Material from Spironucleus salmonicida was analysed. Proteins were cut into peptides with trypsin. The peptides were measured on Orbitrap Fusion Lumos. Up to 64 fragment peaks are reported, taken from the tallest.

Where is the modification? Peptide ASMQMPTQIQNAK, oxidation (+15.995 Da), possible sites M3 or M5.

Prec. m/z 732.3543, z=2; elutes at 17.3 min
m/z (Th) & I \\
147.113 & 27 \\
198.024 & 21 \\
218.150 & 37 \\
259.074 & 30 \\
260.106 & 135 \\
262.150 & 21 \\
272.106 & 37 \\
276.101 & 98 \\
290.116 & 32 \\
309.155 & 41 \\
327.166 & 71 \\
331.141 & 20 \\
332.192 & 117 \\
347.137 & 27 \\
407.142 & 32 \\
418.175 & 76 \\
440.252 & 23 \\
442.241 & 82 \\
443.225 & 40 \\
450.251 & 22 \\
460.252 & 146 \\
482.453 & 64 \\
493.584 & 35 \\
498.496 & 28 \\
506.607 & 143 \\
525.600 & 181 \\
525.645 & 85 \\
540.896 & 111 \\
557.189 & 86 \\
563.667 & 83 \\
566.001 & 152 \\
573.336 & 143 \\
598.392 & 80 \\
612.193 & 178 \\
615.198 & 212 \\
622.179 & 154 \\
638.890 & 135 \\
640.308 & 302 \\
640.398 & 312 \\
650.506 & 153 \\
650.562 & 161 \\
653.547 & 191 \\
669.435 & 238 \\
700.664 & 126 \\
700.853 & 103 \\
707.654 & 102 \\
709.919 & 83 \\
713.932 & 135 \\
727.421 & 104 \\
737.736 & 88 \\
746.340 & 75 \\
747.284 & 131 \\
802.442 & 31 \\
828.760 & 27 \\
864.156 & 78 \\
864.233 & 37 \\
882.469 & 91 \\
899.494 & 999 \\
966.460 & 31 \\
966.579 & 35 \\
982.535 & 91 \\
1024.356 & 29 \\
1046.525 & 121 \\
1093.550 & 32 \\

The modified residue is M5: ASMQM(ox)PTQIQNAK. b3 at 290.116, b4 at 418.175 and y9 at 1046.525 can be explained by M5 but not by M3.

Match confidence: secure
Marked peaks:
147.113: y1
218.150: y2
272.106: b3-H2O
290.116: b3
309.155: int(PTQ-H2O)
327.166: int(PTQ)
332.192: y3
347.137: int(SMQ)
407.142: int(MQM(ox))
418.175: b4
440.252: int(PTQI)
442.241: y4-H2O
443.225: y4-NH3
450.251: y8(2+)
460.252: y4
573.336: y5
802.442: y7
882.469: y8-NH3
899.494: y8
982.535: y9-CH4SO
1046.525: y9